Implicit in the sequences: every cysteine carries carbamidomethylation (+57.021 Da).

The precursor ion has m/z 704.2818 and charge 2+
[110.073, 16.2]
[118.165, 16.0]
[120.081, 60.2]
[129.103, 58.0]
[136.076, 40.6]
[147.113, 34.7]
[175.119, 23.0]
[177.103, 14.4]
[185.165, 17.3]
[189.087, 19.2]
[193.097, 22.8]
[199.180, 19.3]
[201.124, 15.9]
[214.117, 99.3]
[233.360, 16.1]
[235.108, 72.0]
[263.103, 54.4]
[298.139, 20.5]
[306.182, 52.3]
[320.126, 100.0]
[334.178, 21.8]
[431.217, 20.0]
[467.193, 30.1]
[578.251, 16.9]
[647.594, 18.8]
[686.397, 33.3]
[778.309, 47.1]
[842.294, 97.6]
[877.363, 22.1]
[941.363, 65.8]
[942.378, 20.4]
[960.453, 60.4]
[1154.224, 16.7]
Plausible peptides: {"DFGFVGCSDM(+15.99)EK": "90%"}
Mods: oxidation on M10; Elemental formula: C59H86N14O22S2; Calculated mass: 1406.5483 Da; Precursor mass error: +0.6 ppm; Matched intensity: 50%; Backbone bonds with an ion: 5 of 11; Protein match: Si:busm1-266f07.2 protein (mhc2daa, Q4KM20); Species: Danio rerio; Precursor neutral mass: 1406.549 Da; Order not fixed by the main ion series: D1-F2, G6-E11
Peak identities:
[110.073, 16.2] unassigned
[118.165, 16.0] unassigned
[120.081, 60.2] imm F
[129.103, 58.0] y_1-H2O
[136.076, 40.6] unassigned
[147.113, 34.7] y_1
[175.119, 23.0] unassigned
[177.103, 14.4] unassigned
[185.165, 17.3] unassigned
[189.087, 19.2] unassigned
[193.097, 22.8] unassigned
[199.180, 19.3] unassigned
[201.124, 15.9] unassigned
[214.117, 99.3] unassigned
[233.360, 16.1] unassigned
[235.108, 72.0] a_2
[263.103, 54.4] b_2
[298.139, 20.5] unassigned
[306.182, 52.3] unassigned
[320.126, 100.0] b_3
[334.178, 21.8] unassigned
[431.217, 20.0] unassigned
[467.193, 30.1] b_4
[578.251, 16.9] unassigned
[647.594, 18.8] unassigned
[686.397, 33.3] unassigned
[778.309, 47.1] y_7-CH4SO
[842.294, 97.6] y_7
[877.363, 22.1] unassigned
[941.363, 65.8] y_8
[942.378, 20.4] unassigned
[960.453, 60.4] unassigned
[1154.224, 16.7] unassigned

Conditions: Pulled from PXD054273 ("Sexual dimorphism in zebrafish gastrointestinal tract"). This one is from Danio rerio. Conditions of this sample: material: gastrointestinal tract. Digestion: trypsin. For these measurements the instrument was Q Exactive HF and fragmentation was done by HCD.